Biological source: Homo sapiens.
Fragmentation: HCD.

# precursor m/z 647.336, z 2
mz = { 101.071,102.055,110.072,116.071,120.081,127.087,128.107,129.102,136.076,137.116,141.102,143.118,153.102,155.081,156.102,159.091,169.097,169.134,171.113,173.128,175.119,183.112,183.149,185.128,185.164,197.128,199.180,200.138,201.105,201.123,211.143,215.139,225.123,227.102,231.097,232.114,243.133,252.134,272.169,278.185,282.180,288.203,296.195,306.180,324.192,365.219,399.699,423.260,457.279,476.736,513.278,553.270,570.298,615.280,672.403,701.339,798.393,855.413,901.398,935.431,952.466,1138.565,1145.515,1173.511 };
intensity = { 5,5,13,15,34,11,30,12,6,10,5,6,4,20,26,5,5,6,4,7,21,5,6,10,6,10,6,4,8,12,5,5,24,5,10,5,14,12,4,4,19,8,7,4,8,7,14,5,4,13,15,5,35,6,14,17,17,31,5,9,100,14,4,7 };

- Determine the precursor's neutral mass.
  (m/z − 1.00728) × 2 = 1292.657 Da.

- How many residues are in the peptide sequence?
  13 residues long.

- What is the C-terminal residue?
  Arginine (R)

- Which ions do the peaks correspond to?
  y(1) +R 175.119
y(2) +P 272.169
y(5) +PSG 513.278
y(6) +G 570.298
y(7) +M 701.339
y(8) +P 798.393
y(8)(2+) 399.699
y(9) +G 855.413
y(10) +P 952.466
y(10)(2+) 476.736
y(12) +SV 1138.565
b(1) +[Acetyl]-I 156.102
b(2) +S 243.133
y(6)-NH3 553.270
y(10)-NH3 935.431
b(2)-H2O 225.123
b(3)-H2O 324.192
a(1) 128.107
a(2) 215.139
internal PG-CO 127.087
internal PG 155.081
internal VP-CO 169.134
internal VP 197.128
internal PGP 252.134

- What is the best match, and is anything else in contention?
  * [Acetyl]-ISVPGPMGPSGPR, probability 0.99

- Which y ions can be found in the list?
  y1, y2, y5, y6, y7, y8, y9, y10 and y12.

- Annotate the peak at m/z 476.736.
  The peak at m/z 476.736 comes from y(10)(2+), that is, the last 10 residues (PGPMGPSGPR), charge 2+.